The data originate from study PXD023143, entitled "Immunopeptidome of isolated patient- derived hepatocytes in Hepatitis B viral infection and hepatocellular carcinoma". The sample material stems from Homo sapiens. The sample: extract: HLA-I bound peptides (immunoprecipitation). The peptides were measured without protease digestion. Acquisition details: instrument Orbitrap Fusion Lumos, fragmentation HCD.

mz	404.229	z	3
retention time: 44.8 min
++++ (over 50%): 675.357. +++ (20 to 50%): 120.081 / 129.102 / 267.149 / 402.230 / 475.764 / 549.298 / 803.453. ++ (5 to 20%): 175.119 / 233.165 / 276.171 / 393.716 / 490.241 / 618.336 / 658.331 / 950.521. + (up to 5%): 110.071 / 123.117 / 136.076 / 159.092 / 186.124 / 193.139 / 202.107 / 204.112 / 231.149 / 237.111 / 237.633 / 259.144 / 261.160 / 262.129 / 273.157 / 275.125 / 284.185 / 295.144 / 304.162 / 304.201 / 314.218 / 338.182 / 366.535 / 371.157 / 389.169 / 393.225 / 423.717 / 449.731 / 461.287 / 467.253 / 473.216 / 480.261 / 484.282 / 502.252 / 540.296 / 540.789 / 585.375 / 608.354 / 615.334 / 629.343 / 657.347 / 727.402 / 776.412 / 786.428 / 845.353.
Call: IFFKGKWER
Conf.: 99%
Other candidates: n/a
Formula: C60H87N15O12
Calculated mass: 1209.6659 Da
Share of listed intensity explained: 80%
Bonds covered: 8 of 8
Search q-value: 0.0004
From protein: Alpha-1-antitrypsin (SERPINA1, P01009)
Species: Homo sapiens
Ion assignments:
mz,ion
175.12,y1
304.16,y2
490.24,y3
618.34,y4
675.36,y5
338.18,y5++
803.45,y6
402.23,y6++
950.52,y7
475.76,y7++
549.30,y8++
366.54,y8+++
261.16,b2
473.22,y3-NH3
237.11,y3-NH3++
657.35,y5-H2O
658.33,y5-NH3
786.43,y6-NH3
393.23,y6-H2O++
393.72,y6-NH3++
467.25,y7-NH3++
540.30,y8-H2O++
540.79,y8-NH3++
233.17,a2
186.12,KG internal
267.15,FF-CO internal
276.17,FK internal
295.14,FF internal
314.22,KGK internal
461.29,FKGK internal
480.26,FFKG internal
120.08,imm F
159.09,imm W